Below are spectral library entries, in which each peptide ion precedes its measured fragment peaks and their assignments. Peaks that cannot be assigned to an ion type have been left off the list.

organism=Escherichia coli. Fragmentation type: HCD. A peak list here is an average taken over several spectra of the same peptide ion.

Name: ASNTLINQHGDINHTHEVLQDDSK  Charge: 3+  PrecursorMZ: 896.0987
129.102 <0.34> y1-H2O
147.113 <0.32> y1
159.076 <0.61> b2
234.145 <0.80> y2
329.182 <1.00> int. NTL
349.170 <0.35> y3
356.156 <0.35> b4-H2O
374.166 <0.35> b4
469.241 <0.47> b5-H2O
487.250 <0.34> b5
705.334 <0.25> y6
804.414 <0.39> y7
854.403 <0.28> y15++
922.929 <0.41> y16++
933.452 <0.32> y8
978.448 <0.25> y17-NH3++
1034.971 <0.21> y18-H2O++
1043.982 <0.51> y18++
1070.508 <0.40> y9
1092.022 <0.22> y19-NH3++
1100.531 <0.53> y19++
1101.015 <0.43> y19++ iso1
1157.060 <0.25> y20++
Certainty: 99%